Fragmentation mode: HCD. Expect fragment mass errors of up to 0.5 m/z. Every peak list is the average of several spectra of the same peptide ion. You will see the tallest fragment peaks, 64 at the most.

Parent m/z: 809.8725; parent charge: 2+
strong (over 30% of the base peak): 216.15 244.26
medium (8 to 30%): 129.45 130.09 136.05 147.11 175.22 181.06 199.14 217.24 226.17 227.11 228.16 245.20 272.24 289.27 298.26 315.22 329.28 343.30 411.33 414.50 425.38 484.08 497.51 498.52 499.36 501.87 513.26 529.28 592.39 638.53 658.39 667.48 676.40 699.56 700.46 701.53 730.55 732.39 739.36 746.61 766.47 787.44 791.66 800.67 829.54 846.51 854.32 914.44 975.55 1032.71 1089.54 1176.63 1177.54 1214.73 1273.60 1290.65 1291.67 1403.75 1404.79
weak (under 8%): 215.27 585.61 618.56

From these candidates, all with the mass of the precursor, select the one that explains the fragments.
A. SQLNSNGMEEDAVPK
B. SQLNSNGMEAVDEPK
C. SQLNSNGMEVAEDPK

Answer A: SQLNSNGMEEDAVPK. The number of matched b and y ions is 16 for A, 14 for B and 13 for C.

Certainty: confident, 99%
What each peak is: 244.26 -> y2+ | 216.15 -> b2+ | 975.55 -> y9+ | 1176.63 -> y11+ | 226.17 -> y2-H2O+ | 1290.65 -> y12+ | 147.11 -> y1+ | 199.14 -> b2-NH3+ | 787.44 -> y7+ | 329.28 -> b3+ | 1089.54 -> y10+ | 1403.75 -> y13+ | 1404.79 -> y13+ iso1 | 414.50 -> y4+ | 529.28 -> y5+ | 425.38 -> b4-H2O+ | 513.26 -> b5-NH3+ | 1177.54 -> y11+ iso1 | 701.53 -> b7+ | 658.39 -> y6+ | 1291.67 -> y12+ iso1 | 343.30 -> y3+ | 766.47 -> y14++ | 1273.60 -> y12-NH3+